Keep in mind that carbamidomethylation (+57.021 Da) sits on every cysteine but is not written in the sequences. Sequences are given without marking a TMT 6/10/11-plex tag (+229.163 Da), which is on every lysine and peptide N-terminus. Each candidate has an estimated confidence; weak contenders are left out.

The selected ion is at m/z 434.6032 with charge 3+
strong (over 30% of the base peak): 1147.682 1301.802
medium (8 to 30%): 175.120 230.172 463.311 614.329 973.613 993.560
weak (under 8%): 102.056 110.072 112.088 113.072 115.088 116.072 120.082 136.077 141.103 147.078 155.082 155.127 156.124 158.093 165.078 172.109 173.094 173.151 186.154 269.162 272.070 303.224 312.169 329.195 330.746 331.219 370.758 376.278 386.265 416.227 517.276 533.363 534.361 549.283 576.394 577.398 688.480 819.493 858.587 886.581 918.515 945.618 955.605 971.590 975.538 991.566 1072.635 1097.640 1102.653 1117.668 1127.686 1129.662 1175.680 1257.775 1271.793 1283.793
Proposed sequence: TKPTSPGR (99%)
Chemical formula: C51[13C]8H102N14[15N]2O16; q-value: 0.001; Organism: Cupriavidus necator; Precursor neutral mass: 1300.788 Da
What each peak is:
y1 +R	175.120
y3 +PG	329.195
y4 +S	416.227
y5 +T	517.276
y6 +P	614.329
y7 +K	971.590
b1 +T	331.219
b2 +K	688.480
b4 +PT	886.581
b5 +S	973.613
b7 +PG	1127.686
y1-NH3	158.093
y3-NH3	312.169
b5-H2O	955.605
a1	303.224
a4	858.587
a5	945.618
parent	1301.802
immonium R-NH3	112.088
whole tag	230.172

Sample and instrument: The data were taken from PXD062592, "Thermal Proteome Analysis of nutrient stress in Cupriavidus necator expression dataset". Sample: Cupriavidus necator H16. The sample: strain: H16; material: cells. Digestion enzyme: trypsin. MS/MS acquired on Q Exactive. Charge deconvolution was applied to those fragments whose charge was readable.